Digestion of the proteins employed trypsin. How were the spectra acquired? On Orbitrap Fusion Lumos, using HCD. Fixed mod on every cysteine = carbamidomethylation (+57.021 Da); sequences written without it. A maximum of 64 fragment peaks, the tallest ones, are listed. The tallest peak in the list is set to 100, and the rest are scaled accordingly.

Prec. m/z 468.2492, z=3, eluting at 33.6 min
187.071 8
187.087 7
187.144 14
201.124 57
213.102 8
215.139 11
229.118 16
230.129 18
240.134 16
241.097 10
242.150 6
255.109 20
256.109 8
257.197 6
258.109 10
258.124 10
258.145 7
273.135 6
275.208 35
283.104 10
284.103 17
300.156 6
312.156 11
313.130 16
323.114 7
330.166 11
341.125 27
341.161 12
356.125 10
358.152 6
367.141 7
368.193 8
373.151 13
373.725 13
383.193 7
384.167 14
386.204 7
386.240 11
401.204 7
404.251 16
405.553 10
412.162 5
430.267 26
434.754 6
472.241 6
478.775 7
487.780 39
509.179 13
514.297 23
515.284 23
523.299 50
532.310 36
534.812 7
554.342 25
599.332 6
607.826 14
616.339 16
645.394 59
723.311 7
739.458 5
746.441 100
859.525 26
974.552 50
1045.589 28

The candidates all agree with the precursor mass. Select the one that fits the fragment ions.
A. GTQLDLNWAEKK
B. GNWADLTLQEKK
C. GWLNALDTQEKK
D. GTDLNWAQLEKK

Answer: B
The b and y ions that match come to 2 for A, 14 for B, 3 for C and 3 for D.

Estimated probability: 0.99
Marked peaks: internal AD at 187.071 | internal LT-CO at 187.144 | internal DL-CO at 201.124 | internal LT at 215.139 | internal DL at 229.118 | internal WA-CO at 230.129 | internal LQ at 242.150 | y2-H2O at 257.197 | internal QE at 258.109 | internal WA at 258.124 | y4-NH3++ at 258.145 | y2 at 275.208 | internal ADL at 300.156 | internal DLT-H2O at 312.156 | internal DLT at 330.166 | b3-NH3 at 341.125 | b3 at 358.152 | internal QEK-H2O at 368.193 | internal WAD at 373.151 | y6++ at 373.725 | internal QEK at 386.204 | y3-H2O at 386.240 | internal ADLT at 401.204 | y3 at 404.251 | b4-NH3 at 412.162 | y7++ at 430.267 | internal TLQE at 472.241 | y8-H2O++ at 478.775 | y8++ at 487.780 | y4-H2O at 514.297 | y4-NH3 at 515.284 | y9++ at 523.299 | y4 at 532.310 | y10-NH3++ at 607.826 | y10++ at 616.339 | y5 at 645.394 | y6 at 746.441 | y7 at 859.525 | y8 at 974.552 | y9 at 1045.589